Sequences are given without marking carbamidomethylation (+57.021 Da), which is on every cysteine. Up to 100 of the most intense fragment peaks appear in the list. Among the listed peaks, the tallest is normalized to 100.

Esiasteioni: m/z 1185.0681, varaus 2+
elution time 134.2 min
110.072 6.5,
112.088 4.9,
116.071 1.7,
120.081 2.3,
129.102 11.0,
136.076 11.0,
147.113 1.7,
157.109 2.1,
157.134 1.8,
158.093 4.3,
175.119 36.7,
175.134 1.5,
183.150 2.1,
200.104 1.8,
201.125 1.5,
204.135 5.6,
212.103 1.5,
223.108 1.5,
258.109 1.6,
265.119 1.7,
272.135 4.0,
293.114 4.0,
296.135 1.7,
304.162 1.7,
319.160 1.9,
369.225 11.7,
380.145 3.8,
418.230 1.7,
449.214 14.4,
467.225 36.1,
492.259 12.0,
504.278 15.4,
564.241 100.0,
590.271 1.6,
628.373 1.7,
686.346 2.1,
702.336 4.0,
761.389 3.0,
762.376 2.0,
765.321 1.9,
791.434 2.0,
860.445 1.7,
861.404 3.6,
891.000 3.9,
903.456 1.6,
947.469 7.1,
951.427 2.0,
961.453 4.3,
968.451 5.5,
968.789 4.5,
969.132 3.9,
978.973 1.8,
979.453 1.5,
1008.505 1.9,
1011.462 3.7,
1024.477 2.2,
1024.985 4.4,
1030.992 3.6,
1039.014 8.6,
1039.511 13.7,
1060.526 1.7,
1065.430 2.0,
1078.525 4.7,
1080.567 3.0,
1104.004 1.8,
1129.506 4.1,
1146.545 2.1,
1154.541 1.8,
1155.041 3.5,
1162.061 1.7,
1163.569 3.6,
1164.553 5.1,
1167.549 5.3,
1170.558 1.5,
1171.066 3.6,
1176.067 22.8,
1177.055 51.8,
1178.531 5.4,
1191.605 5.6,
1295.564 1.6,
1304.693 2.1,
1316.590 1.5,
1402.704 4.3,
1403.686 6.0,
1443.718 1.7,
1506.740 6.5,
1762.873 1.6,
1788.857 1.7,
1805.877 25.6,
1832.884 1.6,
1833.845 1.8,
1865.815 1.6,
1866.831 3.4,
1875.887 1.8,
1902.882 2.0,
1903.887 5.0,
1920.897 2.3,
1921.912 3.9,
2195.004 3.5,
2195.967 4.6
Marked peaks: {"110.072": "H immonium", "112.088": "R-17 immonium", "136.076": "Y immonium", "157.109": "y1-18", "158.093": "y1-17", "175.119": "y1", "201.125": "internal SL", "258.109": "internal QE", "265.119": "a2", "272.135": "internal RD", "293.114": "b2", "304.162": "y2", "449.214": "b3", "504.278": "y4", "564.241": "b4", "761.389": "y6", "765.321": "b6", "860.445": "y7", "903.456": "y15(2+)", "947.469": "y8", "1024.477": "b17-18(2+)", "1024.985": "b17-17(2+)", "1039.014": "y17(2+)", "1039.511": "y17(2+) M+1", "1060.526": "y9-18", "1065.430": "b8", "1078.525": "y9", "1176.067": "parent-18(2+)", "1178.531": "b9", "1191.605": "y10", "1304.693": "y11", "1788.857": "y15-17", "1805.877": "y15", "1865.815": "b15", "1866.831": "b15 M+1", "1902.882": "y16-18", "1903.887": "y16-17", "1920.897": "y16", "1921.912": "y16 M+1", "2195.004": "b18"}
Proposed sequence: YERDSNYHLLMSVQESLER
Match probability: 99%
Modified residues: none
Theoretical neutral mass: 2368.1118 Da
Precursor mass error: +4.2 ppm
Explained intensity: 56%
Taxon: Homo sapiens
Measured neutral mass: 2368.122 Da

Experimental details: Material from Homo sapiens was analysed. Experimental condition: method: Q Exactive, LC-MS/MS. Cleaved with trypsin. The technique used to fragment the peptides was HCD.